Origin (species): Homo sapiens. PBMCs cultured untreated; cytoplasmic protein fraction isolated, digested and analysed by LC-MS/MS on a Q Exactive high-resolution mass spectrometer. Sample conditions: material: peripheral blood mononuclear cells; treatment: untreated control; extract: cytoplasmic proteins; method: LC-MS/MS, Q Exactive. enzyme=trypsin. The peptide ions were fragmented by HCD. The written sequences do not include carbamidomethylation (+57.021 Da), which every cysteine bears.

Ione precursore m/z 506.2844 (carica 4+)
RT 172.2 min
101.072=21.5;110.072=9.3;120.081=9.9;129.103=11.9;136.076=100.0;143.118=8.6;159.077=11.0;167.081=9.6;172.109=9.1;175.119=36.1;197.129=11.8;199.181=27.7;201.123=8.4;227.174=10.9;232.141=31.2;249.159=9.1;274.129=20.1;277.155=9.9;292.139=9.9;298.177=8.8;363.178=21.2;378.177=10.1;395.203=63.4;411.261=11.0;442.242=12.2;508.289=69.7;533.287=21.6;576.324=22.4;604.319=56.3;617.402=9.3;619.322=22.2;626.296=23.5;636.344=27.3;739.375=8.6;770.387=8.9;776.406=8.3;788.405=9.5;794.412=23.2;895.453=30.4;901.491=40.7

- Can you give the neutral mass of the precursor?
  2021.108 Da = 4 × (m/z − 1.00728).

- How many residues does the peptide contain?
  Peptide length = 20 residues.

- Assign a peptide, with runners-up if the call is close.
  * GPHALGAPSLLLTGTQLYGR [99%]

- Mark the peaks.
  101.072  Imm-Q
110.072  Imm-H
136.076  Imm-Y
159.077  TG internal
175.119  y1
199.181  LL-CO internal
201.123  SL internal
227.174  LL internal
232.141  y2
249.159  LY-CO internal
274.129  b3-H2O
277.155  LY internal
292.139  b3
298.177  PSL internal
363.178  b4
378.177  y3-NH3
395.203  y3
411.261  PSLL internal
442.242  b10-H2O(2+)
508.289  y4
533.287  b6
576.324  a7
604.319  b7
619.322  y5-NH3
636.344  y5
770.387  b9-H2O
776.406  y7-H2O
788.405  b9
794.412  y7
895.453  y8
901.491  b10